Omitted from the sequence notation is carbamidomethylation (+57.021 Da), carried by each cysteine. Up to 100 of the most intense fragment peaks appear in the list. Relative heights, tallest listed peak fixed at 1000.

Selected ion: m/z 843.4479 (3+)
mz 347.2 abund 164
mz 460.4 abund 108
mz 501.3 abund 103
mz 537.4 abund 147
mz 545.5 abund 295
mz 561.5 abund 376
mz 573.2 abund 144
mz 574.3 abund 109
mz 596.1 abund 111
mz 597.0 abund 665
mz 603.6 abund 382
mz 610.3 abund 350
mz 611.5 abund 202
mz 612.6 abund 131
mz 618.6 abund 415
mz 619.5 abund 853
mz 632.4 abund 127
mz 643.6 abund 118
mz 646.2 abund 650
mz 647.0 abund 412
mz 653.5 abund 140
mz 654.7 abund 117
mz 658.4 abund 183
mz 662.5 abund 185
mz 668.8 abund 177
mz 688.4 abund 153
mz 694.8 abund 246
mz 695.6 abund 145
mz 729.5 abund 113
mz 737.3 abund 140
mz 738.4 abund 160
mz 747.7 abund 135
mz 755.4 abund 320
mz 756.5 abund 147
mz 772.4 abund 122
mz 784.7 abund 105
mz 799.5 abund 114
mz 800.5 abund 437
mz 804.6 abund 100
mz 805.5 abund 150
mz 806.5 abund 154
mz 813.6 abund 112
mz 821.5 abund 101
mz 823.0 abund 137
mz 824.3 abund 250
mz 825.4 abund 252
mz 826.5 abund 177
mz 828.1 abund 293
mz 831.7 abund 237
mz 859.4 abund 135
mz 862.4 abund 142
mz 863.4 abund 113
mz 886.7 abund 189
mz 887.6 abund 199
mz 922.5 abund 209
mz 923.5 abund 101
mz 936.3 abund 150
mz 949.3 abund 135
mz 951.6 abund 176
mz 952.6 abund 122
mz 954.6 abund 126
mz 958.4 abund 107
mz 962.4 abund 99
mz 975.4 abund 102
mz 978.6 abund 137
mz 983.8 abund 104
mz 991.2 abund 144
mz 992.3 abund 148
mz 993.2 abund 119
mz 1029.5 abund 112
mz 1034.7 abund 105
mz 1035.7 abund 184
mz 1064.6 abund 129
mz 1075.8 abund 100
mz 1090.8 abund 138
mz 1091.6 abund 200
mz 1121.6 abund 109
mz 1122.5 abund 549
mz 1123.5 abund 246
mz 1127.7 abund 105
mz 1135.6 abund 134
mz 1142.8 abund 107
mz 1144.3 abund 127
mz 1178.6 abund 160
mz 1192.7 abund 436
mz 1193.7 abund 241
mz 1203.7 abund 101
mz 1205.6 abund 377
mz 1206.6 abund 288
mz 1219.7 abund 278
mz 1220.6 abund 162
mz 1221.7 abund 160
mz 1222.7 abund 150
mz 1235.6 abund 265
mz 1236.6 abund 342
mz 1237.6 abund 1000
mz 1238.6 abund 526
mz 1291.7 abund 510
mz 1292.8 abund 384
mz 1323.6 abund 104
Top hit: LQESSPLPVLGAVPW[+31.9898]SFDLIATR (80%)
Measured neutral mass: 2527.322 Da
Peak annotations: 347.2 y3, 460.4 y4, 561.5 b11 2+, 573.2 y5, 597.0 b12 2+, 619.5 y10 2+, 646.2 b13 2+, 668.8 y11 2+, 688.4 y6, 737.3 b7-H2O, 738.4 b7-NH3, 755.4 b7, 756.5 b7 isotope, 887.6 y16 2+, 922.5 y8, 923.5 y8 isotope, 951.6 b9, 952.6 b9 isotope, 978.6 b18 2+, 1064.6 b10, 1091.6 b20 2+, 1121.6 b11, 1144.3 y21 2+, 1192.7 b12, 1193.7 b12 isotope, 1237.6 y10, 1238.6 y10 isotope, 1291.7 b13, 1292.8 b13 isotope

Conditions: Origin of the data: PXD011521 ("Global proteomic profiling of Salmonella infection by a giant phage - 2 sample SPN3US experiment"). Protease used: trypsin. Instrument for these spectra: LTQ Orbitrap Velos. Fragments were measured at unit resolution, so match them within 0.5 m/z.